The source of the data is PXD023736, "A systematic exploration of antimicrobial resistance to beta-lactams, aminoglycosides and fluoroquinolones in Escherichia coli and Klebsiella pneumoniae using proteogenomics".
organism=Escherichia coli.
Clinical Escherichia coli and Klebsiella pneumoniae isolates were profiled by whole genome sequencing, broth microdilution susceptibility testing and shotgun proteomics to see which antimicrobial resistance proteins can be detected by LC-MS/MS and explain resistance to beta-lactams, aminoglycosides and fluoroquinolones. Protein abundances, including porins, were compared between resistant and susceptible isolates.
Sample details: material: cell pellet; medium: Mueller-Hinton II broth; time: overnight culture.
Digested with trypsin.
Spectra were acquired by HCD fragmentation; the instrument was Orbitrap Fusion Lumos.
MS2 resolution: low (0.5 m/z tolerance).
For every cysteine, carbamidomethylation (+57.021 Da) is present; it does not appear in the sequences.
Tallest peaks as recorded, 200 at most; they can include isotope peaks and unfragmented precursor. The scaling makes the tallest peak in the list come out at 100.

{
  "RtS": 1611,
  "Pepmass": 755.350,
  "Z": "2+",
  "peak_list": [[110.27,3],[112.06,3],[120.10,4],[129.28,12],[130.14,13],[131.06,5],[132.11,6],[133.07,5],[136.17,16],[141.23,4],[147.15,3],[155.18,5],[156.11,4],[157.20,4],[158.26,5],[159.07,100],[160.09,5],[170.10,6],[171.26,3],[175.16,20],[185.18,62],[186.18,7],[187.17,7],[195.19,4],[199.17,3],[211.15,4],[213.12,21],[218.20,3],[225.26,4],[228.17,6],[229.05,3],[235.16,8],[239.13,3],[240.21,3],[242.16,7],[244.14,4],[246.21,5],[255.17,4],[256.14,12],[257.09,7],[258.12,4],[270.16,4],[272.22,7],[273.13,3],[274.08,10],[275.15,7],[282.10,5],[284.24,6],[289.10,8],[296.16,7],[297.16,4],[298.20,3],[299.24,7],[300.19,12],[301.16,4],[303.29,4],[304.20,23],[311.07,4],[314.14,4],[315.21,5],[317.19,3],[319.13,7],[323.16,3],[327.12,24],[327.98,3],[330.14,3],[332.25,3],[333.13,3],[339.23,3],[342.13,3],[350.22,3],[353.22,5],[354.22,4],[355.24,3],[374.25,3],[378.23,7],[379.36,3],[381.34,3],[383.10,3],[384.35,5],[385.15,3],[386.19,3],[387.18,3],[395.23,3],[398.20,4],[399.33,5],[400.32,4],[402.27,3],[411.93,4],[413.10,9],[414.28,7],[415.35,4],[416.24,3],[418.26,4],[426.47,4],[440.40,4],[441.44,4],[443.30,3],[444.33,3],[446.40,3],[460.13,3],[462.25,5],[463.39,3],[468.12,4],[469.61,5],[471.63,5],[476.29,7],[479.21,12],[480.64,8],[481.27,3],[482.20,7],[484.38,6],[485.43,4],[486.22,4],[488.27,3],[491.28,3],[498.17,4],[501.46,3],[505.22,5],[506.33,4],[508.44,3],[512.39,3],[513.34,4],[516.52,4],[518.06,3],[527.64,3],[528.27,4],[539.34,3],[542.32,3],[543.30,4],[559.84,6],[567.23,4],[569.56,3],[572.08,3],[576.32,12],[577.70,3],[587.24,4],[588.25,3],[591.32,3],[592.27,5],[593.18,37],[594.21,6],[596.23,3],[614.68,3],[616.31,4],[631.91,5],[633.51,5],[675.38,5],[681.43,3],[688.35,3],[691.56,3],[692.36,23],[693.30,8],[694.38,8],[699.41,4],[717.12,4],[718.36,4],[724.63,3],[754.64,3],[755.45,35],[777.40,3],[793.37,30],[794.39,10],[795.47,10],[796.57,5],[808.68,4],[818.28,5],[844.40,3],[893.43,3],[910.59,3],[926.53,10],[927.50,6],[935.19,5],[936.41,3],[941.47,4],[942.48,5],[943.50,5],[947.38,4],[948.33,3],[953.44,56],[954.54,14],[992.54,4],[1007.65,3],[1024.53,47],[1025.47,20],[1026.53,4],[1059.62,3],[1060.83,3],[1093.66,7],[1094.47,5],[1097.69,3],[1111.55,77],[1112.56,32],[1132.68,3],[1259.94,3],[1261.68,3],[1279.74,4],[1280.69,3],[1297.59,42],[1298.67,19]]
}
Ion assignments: y1 175.16, y3 319.13, y4 479.21, y5 593.18, y6 692.36, y7 793.37, y8 953.44, y9 1024.53, y10 1111.55, y11 1297.59, b2 213.12, b3 399.33, b4 486.22, y5-NH3 576.32, b2-H2O 195.19, b5-H2O 539.34, b6-H2O 699.41, a2 185.18, Imm-W 159.07, y5 M+1 594.21, y6 M+1 693.30, y7 M+1 794.39, y8 M+1 954.54, y9 M+1 1025.47, y10 M+1 1112.56, y11 M+1 1298.67
Leading candidate: VIWSACTVNCGSR (secure, 99%)
Chemical formula: C62H100N20O20S2
Theoretical neutral mass: 1508.6864 Da
Bonds covered: 10 of 12
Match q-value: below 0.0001
Protein match: Dimethyl sulfoxide reductase DmsA (dmsA, P18775)
Protein positions: 58-70
Observed mass: 1508.685 Da